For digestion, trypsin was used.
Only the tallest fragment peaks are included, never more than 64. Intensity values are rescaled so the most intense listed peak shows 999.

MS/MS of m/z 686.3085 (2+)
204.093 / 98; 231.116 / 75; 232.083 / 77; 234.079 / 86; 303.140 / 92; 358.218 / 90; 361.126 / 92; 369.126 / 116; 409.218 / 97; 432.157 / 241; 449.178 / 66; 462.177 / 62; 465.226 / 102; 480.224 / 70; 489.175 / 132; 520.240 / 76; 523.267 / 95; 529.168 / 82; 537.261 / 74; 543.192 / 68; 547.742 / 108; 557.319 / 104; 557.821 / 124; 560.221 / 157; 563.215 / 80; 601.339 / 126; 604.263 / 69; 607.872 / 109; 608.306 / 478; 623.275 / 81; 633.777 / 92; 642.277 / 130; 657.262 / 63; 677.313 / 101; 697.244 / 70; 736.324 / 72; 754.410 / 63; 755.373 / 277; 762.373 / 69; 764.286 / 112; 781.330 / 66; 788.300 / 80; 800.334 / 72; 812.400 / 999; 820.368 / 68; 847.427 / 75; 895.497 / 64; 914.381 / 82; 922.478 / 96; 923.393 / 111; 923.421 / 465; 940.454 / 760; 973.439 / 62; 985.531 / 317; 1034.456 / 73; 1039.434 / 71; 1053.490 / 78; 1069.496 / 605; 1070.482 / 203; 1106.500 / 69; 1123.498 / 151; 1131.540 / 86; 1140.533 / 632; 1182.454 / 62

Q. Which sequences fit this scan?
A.
1. AC[+57.0215]AEQGFAQFDK: 0.99

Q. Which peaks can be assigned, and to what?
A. 432.157 b4 | 489.175 internal-C[+57.0215]AEQ | 520.240 y4-NH3 | 543.192 b5-NH3 | 560.221 b5 | 608.306 y5 | 642.277 y11-NH3 2+ | 755.373 y6 | 812.400 y7 | 923.421 y8-NH3 | 940.454 y8 | 1069.496 y9 | 1123.498 y10-NH3 | 1140.533 y10

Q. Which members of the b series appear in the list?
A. b4 and b5.

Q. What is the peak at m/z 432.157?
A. m/z 432.157 is labelled b4, which refers to the first 4 residues (ACAE), charge 1+.